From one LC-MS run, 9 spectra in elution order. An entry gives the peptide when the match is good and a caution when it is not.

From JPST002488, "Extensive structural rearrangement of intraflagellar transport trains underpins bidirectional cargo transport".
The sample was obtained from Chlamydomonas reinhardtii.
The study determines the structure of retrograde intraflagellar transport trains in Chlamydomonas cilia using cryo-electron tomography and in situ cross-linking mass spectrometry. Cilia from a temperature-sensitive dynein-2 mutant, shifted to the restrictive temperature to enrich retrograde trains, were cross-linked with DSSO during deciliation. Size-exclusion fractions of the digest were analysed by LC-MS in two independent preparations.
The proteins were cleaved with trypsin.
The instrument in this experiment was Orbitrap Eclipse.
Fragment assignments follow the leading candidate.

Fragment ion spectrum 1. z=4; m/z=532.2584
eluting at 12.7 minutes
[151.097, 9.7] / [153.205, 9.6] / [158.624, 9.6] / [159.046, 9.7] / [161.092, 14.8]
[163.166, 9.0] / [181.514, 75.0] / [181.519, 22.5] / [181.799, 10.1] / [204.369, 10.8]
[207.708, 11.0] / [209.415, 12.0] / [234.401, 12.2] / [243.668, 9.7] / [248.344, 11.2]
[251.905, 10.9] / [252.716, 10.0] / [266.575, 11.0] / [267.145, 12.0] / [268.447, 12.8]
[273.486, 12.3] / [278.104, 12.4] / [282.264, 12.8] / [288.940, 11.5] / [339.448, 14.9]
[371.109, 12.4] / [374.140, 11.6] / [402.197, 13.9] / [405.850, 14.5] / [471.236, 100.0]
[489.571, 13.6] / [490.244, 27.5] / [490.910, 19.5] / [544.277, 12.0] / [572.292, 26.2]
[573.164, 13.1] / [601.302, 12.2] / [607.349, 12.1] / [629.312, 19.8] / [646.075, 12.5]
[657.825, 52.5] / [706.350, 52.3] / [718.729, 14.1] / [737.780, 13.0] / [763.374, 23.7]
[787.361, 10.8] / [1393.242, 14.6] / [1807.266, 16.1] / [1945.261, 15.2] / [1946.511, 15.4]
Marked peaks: 572.292 -> y11++; 629.312 -> y13++; 657.825 -> y14++; 706.350 -> y15++; 471.236 -> y15+++; 490.244 -> y16+++; 763.374 -> y17++; 402.197 -> b5+; 544.277 -> b7+; 161.092 -> a2+
Best hit: TSAAAAAGGGPGGGPGGHGHAVQQR (90%)

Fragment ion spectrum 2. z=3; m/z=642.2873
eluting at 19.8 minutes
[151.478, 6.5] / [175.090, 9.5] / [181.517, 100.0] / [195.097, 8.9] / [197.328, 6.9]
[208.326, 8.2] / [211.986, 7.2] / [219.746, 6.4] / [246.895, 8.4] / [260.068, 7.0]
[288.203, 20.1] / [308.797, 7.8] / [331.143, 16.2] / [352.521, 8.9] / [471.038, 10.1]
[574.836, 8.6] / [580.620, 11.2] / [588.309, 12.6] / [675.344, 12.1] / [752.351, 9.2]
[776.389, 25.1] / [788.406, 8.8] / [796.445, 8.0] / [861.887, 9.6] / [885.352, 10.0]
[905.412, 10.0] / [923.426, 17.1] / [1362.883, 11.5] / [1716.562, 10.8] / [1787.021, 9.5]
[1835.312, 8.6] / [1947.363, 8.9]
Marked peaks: 288.203 -> y2+; 588.309 -> y5+; 675.344 -> y6+; 776.389 -> y7+; 923.426 -> y8+; 861.887 -> y17++; 331.143 -> b3+; 905.412 -> y8-H2O+; 885.352 -> b10-H2O+; 175.090 -> a2+
Best hit: AMQADQGGGSVM[Oxidation]TSGQDIR (90%)

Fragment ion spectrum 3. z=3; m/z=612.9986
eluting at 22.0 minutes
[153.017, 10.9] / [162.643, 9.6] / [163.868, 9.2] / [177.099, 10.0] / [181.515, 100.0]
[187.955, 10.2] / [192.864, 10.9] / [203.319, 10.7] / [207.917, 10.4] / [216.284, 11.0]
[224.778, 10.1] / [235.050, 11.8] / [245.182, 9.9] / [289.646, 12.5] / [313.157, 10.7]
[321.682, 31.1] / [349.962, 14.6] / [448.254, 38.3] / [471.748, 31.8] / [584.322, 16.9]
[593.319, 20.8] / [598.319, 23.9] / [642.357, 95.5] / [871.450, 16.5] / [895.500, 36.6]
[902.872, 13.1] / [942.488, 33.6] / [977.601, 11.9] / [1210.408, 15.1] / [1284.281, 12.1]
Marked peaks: 642.357 -> y5+; 321.682 -> y5++; 895.500 -> y8+; 448.254 -> y8++; 871.450 -> b8+; 942.488 -> b9+; 471.748 -> b9++; 598.319 -> b12++
Best hit: KKGAVEEEAPGVPELQR (60%)

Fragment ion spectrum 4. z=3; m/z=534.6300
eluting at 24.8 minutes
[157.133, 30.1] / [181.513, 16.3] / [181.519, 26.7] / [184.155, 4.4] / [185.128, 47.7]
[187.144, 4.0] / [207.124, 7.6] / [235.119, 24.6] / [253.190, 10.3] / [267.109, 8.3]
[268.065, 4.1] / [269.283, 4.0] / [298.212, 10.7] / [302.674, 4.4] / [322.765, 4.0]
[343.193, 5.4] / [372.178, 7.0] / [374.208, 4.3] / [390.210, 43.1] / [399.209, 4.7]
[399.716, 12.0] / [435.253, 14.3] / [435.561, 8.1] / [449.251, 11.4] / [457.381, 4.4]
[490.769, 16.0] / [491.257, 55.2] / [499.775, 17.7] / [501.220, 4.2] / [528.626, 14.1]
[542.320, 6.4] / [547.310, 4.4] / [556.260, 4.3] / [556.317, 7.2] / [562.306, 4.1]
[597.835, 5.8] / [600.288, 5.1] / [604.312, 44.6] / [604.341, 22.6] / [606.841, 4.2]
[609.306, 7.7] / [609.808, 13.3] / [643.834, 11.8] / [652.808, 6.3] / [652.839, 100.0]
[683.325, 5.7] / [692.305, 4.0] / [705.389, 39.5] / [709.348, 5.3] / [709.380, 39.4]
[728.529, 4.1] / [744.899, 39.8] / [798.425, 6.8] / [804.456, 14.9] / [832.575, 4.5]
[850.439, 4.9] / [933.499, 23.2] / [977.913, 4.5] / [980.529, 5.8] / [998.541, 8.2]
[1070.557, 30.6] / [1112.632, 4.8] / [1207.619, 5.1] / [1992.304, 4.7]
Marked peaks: 390.210 -> y4+; 491.257 -> y5+; 604.341 -> y6+; 302.674 -> y6++; 705.389 -> y7+; 804.456 -> y8+; 933.499 -> y9+; 1070.557 -> y10+; 1207.619 -> y11+; 604.312 -> y11++; 652.839 -> y12++; 435.561 -> y12+++; 709.380 -> y13++; 744.899 -> y14++; 185.128 -> b2+; 298.212 -> b3+; 798.425 -> b7+; 399.716 -> b7++; 449.251 -> b8++; 998.541 -> b9+; 499.775 -> b9++; 556.317 -> b10++; 606.841 -> b11++; 643.834 -> y12-H2O++; 980.529 -> b9-H2O+; 490.769 -> b9-H2O++; 547.310 -> b10-H2O++; 597.835 -> b11-H2O++; 157.133 -> a2+; 528.626 -> p-H2O+++; 207.124 -> internal PH-CO; 235.119 -> internal PH; 267.109 -> internal HE; 372.178 -> internal PHH; 501.220 -> internal PHHE; 600.288 -> internal PHHEV
Best hit: LALPHHEVTLTGTGR (99%)

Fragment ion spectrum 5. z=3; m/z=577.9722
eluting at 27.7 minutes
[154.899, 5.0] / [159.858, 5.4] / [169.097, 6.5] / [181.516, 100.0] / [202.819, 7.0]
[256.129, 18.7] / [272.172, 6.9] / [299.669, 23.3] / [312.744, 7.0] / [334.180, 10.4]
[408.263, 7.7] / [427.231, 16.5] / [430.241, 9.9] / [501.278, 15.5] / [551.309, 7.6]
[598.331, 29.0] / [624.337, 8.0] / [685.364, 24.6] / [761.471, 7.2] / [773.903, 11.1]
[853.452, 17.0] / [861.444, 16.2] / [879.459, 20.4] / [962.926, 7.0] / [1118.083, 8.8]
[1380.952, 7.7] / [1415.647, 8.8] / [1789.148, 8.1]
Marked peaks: 272.172 -> y2+; 430.241 -> y4+; 501.278 -> y5+; 598.331 -> y6+; 299.669 -> y6++; 685.364 -> y7+; 853.452 -> y9+; 427.231 -> y9++; 624.337 -> b7+; 879.459 -> b10+; 334.180 -> y7-H2O++; 861.444 -> b10-H2O+; 169.097 -> internal PA; 256.129 -> internal PAS
Best hit: LPASPASPASPASPASAPR (90%)

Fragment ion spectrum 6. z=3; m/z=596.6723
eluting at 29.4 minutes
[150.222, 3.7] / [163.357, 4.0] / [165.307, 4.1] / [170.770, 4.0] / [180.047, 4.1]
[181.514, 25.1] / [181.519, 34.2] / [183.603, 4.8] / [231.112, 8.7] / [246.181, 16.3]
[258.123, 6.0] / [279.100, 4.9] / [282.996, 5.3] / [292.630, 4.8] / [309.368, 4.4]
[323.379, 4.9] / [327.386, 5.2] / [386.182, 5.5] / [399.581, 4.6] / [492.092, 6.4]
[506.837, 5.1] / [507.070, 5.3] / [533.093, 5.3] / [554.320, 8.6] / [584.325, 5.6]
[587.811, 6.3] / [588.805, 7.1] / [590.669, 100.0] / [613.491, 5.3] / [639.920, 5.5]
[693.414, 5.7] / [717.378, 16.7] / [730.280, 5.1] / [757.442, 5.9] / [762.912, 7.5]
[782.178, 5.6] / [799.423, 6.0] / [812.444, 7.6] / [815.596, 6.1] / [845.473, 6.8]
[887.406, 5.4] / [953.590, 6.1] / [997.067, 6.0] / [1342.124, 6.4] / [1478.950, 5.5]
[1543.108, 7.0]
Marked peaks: 246.181 -> y2+; 717.378 -> y6+; 845.473 -> y7+; 258.123 -> b2-H2O+; 386.182 -> b3-H2O+; 812.444 -> b7-H2O+; 762.912 -> b13-H2O++; 590.669 -> p-H2O+++
Best hit: QFQKLNALKDNIEVK (60%)

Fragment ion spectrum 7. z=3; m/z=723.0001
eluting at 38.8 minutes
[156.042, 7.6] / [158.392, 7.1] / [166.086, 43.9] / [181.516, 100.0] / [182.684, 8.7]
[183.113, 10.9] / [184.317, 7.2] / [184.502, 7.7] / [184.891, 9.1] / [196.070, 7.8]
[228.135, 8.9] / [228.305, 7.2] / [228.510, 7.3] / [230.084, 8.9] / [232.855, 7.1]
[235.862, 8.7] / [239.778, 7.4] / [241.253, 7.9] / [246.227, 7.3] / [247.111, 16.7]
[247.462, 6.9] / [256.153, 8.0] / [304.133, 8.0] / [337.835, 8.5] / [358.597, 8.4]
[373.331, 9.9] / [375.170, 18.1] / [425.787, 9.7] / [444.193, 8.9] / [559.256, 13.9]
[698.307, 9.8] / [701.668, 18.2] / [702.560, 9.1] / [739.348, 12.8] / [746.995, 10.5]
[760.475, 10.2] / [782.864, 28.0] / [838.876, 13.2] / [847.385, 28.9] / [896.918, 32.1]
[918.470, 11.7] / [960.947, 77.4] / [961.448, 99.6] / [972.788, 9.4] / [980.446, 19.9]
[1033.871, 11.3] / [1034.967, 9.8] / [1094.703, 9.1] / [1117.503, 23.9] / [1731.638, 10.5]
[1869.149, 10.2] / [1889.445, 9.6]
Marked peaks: 980.446 -> y9+; 1117.503 -> y10+; 559.256 -> y10++; 739.348 -> y14++; 782.864 -> y15++; 847.385 -> y16++; 896.918 -> y17++; 960.947 -> y19++; 247.111 -> b2+; 304.133 -> b3+; 375.170 -> b4+; 838.876 -> y16-NH3++; 183.113 -> b2-CH4SO+; 701.668 -> p-CH4SO+++; 228.135 -> internal GAV; 961.448 -> y19++ M+1
Best hit: VM[Oxidation]GAVESGGFVHC[Carbamidomethyl]DLSATGTR (90%)

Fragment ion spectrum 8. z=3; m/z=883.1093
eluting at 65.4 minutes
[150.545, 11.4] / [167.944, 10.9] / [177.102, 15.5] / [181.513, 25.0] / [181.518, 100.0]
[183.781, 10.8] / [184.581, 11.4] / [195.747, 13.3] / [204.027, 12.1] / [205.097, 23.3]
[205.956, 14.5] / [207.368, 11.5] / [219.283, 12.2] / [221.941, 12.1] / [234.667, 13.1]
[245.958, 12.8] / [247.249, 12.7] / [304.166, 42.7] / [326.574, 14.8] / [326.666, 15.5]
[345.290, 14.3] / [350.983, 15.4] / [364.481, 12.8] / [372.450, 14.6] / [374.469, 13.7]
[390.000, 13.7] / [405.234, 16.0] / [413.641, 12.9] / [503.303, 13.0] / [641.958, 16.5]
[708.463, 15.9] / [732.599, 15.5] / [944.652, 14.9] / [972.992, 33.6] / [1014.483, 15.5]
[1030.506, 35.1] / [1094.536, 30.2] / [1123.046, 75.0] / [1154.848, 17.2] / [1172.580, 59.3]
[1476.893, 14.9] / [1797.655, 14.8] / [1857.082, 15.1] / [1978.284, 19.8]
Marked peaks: 972.992 -> y16++; 1030.506 -> y17++; 1094.536 -> y18++; 1123.046 -> y19++; 1172.580 -> y20++; 205.097 -> b2+; 304.166 -> b3+; 177.102 -> a2+
Best hit: GFVVGQDGGVVTIFERDEKEFYR (90%)

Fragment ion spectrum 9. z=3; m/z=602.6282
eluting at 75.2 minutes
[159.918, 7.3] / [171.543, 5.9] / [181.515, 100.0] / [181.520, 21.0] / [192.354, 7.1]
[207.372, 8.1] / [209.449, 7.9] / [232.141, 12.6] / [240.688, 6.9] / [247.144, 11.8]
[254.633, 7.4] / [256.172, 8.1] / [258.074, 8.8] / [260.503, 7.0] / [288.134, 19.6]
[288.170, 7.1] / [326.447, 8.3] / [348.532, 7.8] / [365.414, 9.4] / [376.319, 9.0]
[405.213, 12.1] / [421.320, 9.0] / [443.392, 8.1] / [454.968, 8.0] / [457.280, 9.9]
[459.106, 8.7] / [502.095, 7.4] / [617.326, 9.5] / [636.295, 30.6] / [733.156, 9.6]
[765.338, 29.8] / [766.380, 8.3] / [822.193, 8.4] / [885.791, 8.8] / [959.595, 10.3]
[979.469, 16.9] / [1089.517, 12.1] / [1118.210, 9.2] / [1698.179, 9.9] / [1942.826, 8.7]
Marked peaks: 232.141 -> y2+; 636.295 -> y6+; 765.338 -> y7+; 979.469 -> y9+; 405.213 -> b4+; 1089.517 -> y10-H2O+; 288.134 -> b3-H2O+
Best hit: GTFVFFQTLESTTDGR (90%)